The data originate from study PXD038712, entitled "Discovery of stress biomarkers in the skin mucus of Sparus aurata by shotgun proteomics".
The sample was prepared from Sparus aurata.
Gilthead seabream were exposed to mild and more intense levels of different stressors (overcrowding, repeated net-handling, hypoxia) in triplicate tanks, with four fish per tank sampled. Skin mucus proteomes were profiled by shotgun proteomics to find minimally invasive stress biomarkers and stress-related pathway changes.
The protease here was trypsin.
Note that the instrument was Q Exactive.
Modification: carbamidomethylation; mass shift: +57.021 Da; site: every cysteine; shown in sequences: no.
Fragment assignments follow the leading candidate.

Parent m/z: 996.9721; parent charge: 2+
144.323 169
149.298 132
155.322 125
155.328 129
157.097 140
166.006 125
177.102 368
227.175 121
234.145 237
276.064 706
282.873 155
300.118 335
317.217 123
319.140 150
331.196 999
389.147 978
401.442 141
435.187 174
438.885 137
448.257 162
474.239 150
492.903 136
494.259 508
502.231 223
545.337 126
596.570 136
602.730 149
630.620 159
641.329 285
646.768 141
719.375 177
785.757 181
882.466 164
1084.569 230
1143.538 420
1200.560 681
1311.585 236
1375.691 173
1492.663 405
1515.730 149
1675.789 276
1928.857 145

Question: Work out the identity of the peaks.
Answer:
a2: 177.102
y2: 234.145
internal PSD: 300.118
b3: 319.140
y3: 331.196
y4: 494.259
y5: 641.329
y7: 882.466
y9: 1084.569
y11: 1375.691

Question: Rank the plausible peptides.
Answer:
#1 GFNPSDYQTTQIFYPSK (firm, 99%)

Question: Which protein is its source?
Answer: Prolyl endopeptidase (PREP, A0A671WEK2), residues 460 to 476.

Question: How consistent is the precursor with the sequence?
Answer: The mass error is +1.6 ppm, as the calculated m/z is 996.9705.

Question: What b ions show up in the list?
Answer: b3.